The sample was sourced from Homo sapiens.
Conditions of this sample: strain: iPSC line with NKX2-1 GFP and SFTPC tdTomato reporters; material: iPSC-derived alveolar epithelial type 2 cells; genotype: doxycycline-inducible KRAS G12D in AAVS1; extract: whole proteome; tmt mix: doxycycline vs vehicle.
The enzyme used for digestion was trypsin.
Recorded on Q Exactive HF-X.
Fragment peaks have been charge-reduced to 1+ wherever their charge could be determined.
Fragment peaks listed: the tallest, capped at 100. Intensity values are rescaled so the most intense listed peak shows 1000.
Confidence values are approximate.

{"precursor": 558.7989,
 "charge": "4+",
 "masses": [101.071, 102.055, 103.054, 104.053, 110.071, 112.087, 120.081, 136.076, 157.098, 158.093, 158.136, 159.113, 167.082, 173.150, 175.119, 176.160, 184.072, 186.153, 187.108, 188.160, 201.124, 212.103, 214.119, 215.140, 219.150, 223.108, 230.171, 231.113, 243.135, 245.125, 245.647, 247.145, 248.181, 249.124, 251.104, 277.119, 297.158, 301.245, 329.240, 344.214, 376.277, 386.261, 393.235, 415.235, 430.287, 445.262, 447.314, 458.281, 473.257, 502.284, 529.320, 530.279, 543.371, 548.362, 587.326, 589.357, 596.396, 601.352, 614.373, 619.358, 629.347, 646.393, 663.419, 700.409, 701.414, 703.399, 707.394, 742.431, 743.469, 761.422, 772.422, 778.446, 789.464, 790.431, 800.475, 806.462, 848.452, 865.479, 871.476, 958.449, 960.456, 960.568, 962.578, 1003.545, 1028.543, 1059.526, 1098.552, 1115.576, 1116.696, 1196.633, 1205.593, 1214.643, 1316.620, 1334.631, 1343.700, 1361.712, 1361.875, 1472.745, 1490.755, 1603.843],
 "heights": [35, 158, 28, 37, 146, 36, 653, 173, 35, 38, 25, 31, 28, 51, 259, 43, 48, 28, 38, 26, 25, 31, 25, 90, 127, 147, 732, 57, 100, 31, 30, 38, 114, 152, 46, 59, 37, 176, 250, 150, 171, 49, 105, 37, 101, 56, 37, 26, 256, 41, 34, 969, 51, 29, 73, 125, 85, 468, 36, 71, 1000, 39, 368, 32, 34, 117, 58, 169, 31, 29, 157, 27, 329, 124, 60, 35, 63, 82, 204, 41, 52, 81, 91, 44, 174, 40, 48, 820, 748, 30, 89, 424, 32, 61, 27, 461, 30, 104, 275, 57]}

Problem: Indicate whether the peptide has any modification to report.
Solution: Yes, this peptide has a TMT 6/10/11-plex tag on the N-terminus and a TMT 6/10/11-plex tag on K14.

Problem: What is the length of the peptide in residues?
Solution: Residues: 15.

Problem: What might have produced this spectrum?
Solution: (tmt)-NEGVIEFVSYSDMK(tmt)R
Conf.: very high, 99%
Lower-ranked matches: none close

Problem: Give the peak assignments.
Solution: 102.055 immonium E, 104.053 immonium M, 112.087 immonium R-NH3, 120.081 immonium F, 136.076 immonium Y, 157.098 GV internal, 158.093 y1-NH3, 159.113 VS-CO internal, 175.119 y1, 187.108 VS internal, 215.140 IE-CO internal, 219.150 FV-CO internal, 223.108 SY-CO internal, 230.171 cleaved tag, 243.135 IE internal, 247.145 FV internal, 249.124 EF-CO internal, 251.104 SY internal, 277.119 EF internal, 344.214 b1, 445.262 a2, 473.257 b2, 502.284 a3, 530.279 b3, 601.352 a4, 629.347 b4, 646.393 y3-NH3, 663.419 y3, 742.431 b5, 761.422 y4-NH3, 778.446 y4, 848.452 y5-NH3, 865.479 y5, 871.476 b6, 1028.543 y6, 1098.552 y7-NH3, 1115.576 y7, 1196.633 y8-H2O, 1214.643 y8, 1343.700 y9-H2O, 1361.712 y9, 1472.745 y10-H2O, 1490.755 y10, 1603.843 y11

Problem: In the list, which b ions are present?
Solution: b1, b2, b3, b4, b5 and b6.

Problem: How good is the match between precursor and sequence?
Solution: The computed m/z is 558.7988; the error is therefore +0.1 ppm.